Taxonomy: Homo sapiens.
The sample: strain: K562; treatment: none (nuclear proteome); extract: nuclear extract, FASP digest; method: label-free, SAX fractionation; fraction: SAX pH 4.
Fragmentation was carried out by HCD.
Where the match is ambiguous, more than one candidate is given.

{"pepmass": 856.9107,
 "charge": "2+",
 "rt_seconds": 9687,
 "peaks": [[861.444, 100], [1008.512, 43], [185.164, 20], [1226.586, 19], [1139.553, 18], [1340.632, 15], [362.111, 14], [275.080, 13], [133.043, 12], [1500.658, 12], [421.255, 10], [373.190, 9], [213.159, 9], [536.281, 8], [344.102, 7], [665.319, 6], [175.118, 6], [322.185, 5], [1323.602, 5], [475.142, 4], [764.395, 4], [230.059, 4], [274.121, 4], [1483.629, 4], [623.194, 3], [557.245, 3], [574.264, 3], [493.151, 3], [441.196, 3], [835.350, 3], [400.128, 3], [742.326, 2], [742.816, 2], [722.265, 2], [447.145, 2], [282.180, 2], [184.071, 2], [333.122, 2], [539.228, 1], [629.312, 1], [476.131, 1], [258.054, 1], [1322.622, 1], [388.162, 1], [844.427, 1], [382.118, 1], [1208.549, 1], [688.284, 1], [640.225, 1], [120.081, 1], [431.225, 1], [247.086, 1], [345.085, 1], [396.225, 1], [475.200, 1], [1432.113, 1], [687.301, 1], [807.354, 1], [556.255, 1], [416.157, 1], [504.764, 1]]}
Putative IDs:
- VIC[Carbamidomethyl]NSMFPVEDVFR (prob. 0.99)
Chemical formula: C76H117N19O22S2; Mass error: +0.4 ppm; Share of listed intensity explained: 89%; Bond coverage: 12 of 13; Protein match: Zinc finger protein 638 (ZNF638, Q14966); Protein positions: 257-270; Protein's organism: Homo sapiens; Neutral mass: 1711.807 Da; Residues whose order the peaks leave open: V1-I2
Assigned peaks: 175.118 is y1+; 322.185 is y2+; 421.255 is y3+; 536.281 is y4+; 665.319 is y5+; 764.395 is y6+; 861.444 is y7+; 431.225 is y7++; 1008.512 is y8+; 504.764 is y8++; 1139.553 is y9+; 1226.586 is y10+; 1340.632 is y11+; 1500.658 is y12+; 213.159 is b2+; 373.190 is b3+; 574.264 is b5+; 1322.622 is y11-H2O+; 1323.602 is y11-NH3+; 1483.629 is y12-NH3+; 742.326 is y12-NH3++; 556.255 is b5-H2O+; 688.284 is b6-NH3+; 835.350 is b7-NH3+; 185.164 is a2+; 247.086 is int. C[Carbamidomethyl]N-CO; 274.121 is int. IC[Carbamidomethyl]; 275.080 is int. C[Carbamidomethyl]N; 333.122 is int. NSM; 344.102 is int. C[Carbamidomethyl]NS-H2O; 362.111 is int. C[Carbamidomethyl]NS; 388.162 is int. IC[Carbamidomethyl]N; 441.196 is int. PVED; 493.151 is int. C[Carbamidomethyl]NSM; 120.081 is immonium F; 133.043 is immonium C(cam)